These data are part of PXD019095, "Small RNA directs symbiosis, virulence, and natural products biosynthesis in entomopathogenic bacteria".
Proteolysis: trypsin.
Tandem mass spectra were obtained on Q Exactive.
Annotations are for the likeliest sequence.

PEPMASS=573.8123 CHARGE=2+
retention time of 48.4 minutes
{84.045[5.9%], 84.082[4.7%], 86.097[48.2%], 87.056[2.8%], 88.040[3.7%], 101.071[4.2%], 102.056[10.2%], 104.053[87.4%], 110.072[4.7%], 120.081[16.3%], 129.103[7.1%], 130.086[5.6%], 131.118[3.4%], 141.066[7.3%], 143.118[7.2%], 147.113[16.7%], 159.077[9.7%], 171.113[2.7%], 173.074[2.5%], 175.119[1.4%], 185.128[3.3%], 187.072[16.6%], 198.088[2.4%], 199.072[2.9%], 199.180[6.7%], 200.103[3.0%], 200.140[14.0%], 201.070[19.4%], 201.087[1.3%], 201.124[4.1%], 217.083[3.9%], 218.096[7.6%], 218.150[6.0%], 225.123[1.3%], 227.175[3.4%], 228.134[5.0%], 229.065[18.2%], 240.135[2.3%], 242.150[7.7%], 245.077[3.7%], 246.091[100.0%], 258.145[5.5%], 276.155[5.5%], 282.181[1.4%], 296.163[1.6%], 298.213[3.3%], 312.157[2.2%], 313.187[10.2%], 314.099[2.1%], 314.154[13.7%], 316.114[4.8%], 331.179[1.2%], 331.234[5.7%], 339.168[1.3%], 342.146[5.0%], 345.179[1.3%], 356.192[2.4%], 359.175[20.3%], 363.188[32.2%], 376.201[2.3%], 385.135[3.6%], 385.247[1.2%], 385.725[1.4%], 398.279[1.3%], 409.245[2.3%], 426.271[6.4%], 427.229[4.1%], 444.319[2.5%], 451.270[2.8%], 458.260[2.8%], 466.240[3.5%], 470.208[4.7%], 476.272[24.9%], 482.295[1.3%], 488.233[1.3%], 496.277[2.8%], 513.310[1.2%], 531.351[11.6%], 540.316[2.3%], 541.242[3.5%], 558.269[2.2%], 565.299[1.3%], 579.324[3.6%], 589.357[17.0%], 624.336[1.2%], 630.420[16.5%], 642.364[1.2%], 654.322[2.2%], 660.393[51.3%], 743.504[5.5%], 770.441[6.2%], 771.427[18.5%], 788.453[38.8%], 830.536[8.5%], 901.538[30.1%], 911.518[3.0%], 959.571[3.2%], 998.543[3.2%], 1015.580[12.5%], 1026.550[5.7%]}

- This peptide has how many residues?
  A total of 10 residues.

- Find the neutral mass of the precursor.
  The expression (m/z − 1.00728) × 2 evaluates to 1145.610 Da.

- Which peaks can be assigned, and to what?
  y1 (147.113); y2 (276.155); y3 (363.188); y4 (476.272); y5 (589.357); y6 (660.393); y7 (788.453); y8 (901.538); y8(2+) (451.270); y9 (1015.580); b2 (246.091); b3 (359.175); b5 (558.269); y1-18 (129.103); y1-17 (130.086); y2-18 (258.145); y3-18 (345.179); y4-18 (458.260); y7-18 (770.441); y7-17 (771.427); y7-18(2+) (385.725); b2-17 (229.065); b3-17 (342.146); b4-17 (470.208); b5-17 (541.242); a2 (218.096); a3 (331.179); prec-17(2+) (565.299); internal AI (185.128); internal SE-18 (199.072); internal IL-28 (199.180); internal QA (200.103); internal NI-28 (200.140); internal LS (201.124); internal SE (217.083); internal IL (227.175); internal NI (228.134); internal IQ (242.150); internal AIL (298.213); internal IQA (313.187); internal NIQ (356.192); internal AILS (385.247); internal IQAI (426.271); internal NIQA (427.229); imm(E-18) (84.045); imm(K-17) (84.082); imm(L/I) (86.097); imm(N) (87.056); imm(Q) (101.071); imm(E) (102.056); imm(M) (104.053)

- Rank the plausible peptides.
  MNIQAILSEK (99%)